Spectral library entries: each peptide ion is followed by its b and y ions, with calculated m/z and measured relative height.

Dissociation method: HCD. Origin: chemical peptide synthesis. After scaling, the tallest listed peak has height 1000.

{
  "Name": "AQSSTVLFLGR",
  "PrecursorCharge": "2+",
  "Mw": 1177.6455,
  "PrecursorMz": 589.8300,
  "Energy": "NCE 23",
  "peak_list": {"175.119": [20, "y1"], "200.103": [1000, "b2"], "232.140": [180, "y2"], "287.135": [200, "b3"], "345.224": [160, "y3"], "374.167": [40, "b4"], "475.215": [30, "b5"], "492.293": [280, "y4"], "554.311": [110, "y10^2"], "574.283": [70, "b6"], "605.377": [370, "y5"], "687.367": [30, "b7"], "704.445": [170, "y6"], "805.493": [180, "y7"], "834.436": [20, "b8"], "892.525": [200, "y8"], "947.520": [20, "b9"], "979.557": [860, "y9"]}
}

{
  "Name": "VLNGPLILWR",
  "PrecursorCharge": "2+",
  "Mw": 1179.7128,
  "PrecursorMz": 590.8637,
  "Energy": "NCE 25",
  "peak_list": {"175.119": [50, "y1"], "213.160": [430, "b2"], "327.203": [140, "b3"], "361.198": [120, "y2"], "384.224": [120, "b4"], "399.255": [120, "y6^2"], "427.766": [40, "y7^2"], "474.282": [260, "y3"], "484.787": [290, "y8^2"], "541.329": [110, "y9^2"], "587.366": [100, "y4"], "594.361": [20, "b6"], "700.450": [30, "y5"], "707.445": [30, "b7"], "797.503": [360, "y6"], "820.529": [20, "b8"], "854.525": [440, "y7"], "968.568": [1000, "y8"], "1081.652": [40, "y9"]}
}

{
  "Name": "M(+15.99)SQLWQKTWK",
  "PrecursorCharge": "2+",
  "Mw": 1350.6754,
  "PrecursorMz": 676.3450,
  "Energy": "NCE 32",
  "peak_list": {"147.113": [530, "y1"], "235.075": [420, "b2"], "333.192": [510, "y2"], "363.133": [910, "b3"], "434.240": [510, "y3"], "438.740": [30, "y6^2"], "476.217": [340, "b4"], "495.282": [50, "y7^2"], "510.253": [30, "b8^2"], "559.311": [80, "y8^2"], "562.335": [440, "y4"], "602.827": [180, "y9^2"], "662.297": [120, "b5"], "690.393": [430, "y5"], "790.355": [80, "b6"], "876.473": [1000, "y6"], "918.450": [40, "b7"], "989.557": [620, "y7"], "1019.498": [170, "b8"], "1117.615": [160, "y8"], "1204.647": [140, "y9"]}
}

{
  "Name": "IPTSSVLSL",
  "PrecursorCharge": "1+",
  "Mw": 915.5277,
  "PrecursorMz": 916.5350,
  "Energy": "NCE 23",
  "peak_list": {"211.144": [30, "b2"], "312.192": [30, "b3"], "332.218": [20, "y3"], "399.224": [70, "b4"], "486.256": [130, "b5"], "585.324": [1000, "b6"], "605.350": [40, "y6"], "698.408": [990, "b7"], "706.398": [30, "y7"], "785.440": [370, "b8"], "803.451": [200, "y8"]}
}

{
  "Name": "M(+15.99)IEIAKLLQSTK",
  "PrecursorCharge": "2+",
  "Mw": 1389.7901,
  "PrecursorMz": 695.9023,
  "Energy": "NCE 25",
  "peak_list": {"147.113": [250, "y1"], "248.160": [190, "y2"], "261.127": [680, "b2"], "335.193": [470, "y3"], "390.169": [940, "b3"], "444.779": [20, "y8^2"], "463.251": [360, "y4"], "501.321": [40, "y9^2"], "503.253": [410, "b4"], "565.843": [580, "y10^2"], "574.291": [250, "b5"], "576.335": [370, "y5"], "622.385": [70, "y11^2"], "622.850": [40, "b11^2"], "689.419": [710, "y6"], "702.385": [90, "b6"], "815.470": [200, "b7"], "817.514": [560, "y7"], "888.551": [1000, "y8"], "928.554": [270, "b8"], "1001.635": [660, "y9"], "1056.612": [210, "b9"], "1130.678": [820, "y10"], "1143.644": [60, "b10"], "1243.762": [50, "y11"], "1244.692": [40, "b11"]}
}

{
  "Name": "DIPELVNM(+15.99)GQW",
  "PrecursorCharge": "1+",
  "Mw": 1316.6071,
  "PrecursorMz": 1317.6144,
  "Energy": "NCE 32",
  "peak_list": {"205.097": [90, "y1"], "229.118": [70, "b2"], "326.171": [120, "b3"], "333.156": [180, "y2"], "390.177": [160, "y3"], "455.214": [770, "b4"], "537.213": [300, "y4"], "568.298": [880, "b5"], "651.255": [1000, "y5"], "667.366": [380, "b6"], "750.324": [170, "y6"], "781.409": [160, "b7"], "863.408": [180, "y7"], "928.444": [260, "b8"], "985.466": [100, "b9"], "1089.503": [1000, "y9"]}
}

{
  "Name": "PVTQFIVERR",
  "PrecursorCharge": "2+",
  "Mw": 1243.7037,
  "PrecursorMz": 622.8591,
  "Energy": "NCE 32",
  "peak_list": {"175.119": [1000, "y1"], "197.128": [556, "b2"], "298.176": [222, "b3"], "331.220": [667, "y2"], "426.235": [222, "b4"], "524.799": [667, "y8^2"], "559.331": [111, "y4"], "573.303": [222, "b5"], "574.333": [222, "y9^2"], "672.415": [111, "y5"], "686.387": [111, "b6"], "819.484": [222, "y6"], "914.498": [111, "b8"], "1048.590": [222, "y8"], "1070.599": [333, "b9"]}
}

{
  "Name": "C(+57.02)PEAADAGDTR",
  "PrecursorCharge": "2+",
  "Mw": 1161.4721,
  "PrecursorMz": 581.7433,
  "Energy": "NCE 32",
  "peak_list": {"175.119": [40, "y1"], "258.091": [180, "b2"], "276.167": [1000, "y2"], "387.133": [470, "b3"], "391.194": [20, "y3"], "448.215": [120, "y4"], "458.170": [160, "b4"], "501.728": [360, "y10^2"], "519.252": [380, "y5"], "529.208": [50, "b5"], "634.279": [370, "y6"], "644.234": [60, "b6"], "705.316": [520, "y7"], "715.272": [20, "b7"], "776.353": [530, "y8"], "905.396": [350, "y9"], "1002.449": [100, "y10"]}
}

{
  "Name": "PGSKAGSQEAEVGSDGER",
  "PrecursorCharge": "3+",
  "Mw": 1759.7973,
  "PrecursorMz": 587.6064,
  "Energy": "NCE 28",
  "peak_list": {"175.119": [30, "y1"], "242.114": [20, "b3"], "310.635": [10, "y6^2"], "357.182": [30, "b8^2"], "360.170": [90, "y7^2"], "361.183": [130, "y3"], "370.208": [30, "b4"], "421.704": [210, "b9^2"], "441.246": [20, "b5"], "457.222": [290, "b10^2"], "460.209": [10, "y9^2"], "476.210": [70, "y4"], "498.267": [20, "b6"], "521.744": [520, "b11^2"], "563.242": [160, "y5"], "571.278": [180, "b12^2"], "585.299": [20, "b7"], "599.789": [30, "b13^2"], "620.263": [1000, "y6"], "700.818": [20, "b15^2"], "713.358": [60, "b8"], "719.332": [460, "y7"], "803.869": [30, "y16^2"], "832.380": [100, "y17^2"], "842.400": [80, "b9"], "848.374": [290, "y8"], "913.437": [80, "b10"], "919.412": [150, "y9"], "1042.480": [160, "b11"], "1048.454": [40, "y10"]}
}

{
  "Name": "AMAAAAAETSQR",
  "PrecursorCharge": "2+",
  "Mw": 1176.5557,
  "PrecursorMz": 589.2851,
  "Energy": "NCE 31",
  "peak_list": {"175.119": [100, "y1"], "203.085": [150, "b2"], "274.122": [550, "b3"], "303.178": [30, "y2"], "345.159": [340, "b4"], "390.210": [90, "y3"], "416.196": [230, "b5"], "417.209": [40, "y8^2"], "487.233": [120, "b6"], "491.257": [230, "y4"], "558.270": [30, "b7"], "620.300": [390, "y5"], "691.337": [770, "y6"], "762.374": [1000, "y7"], "833.411": [970, "y8"], "904.448": [630, "y9"]}
}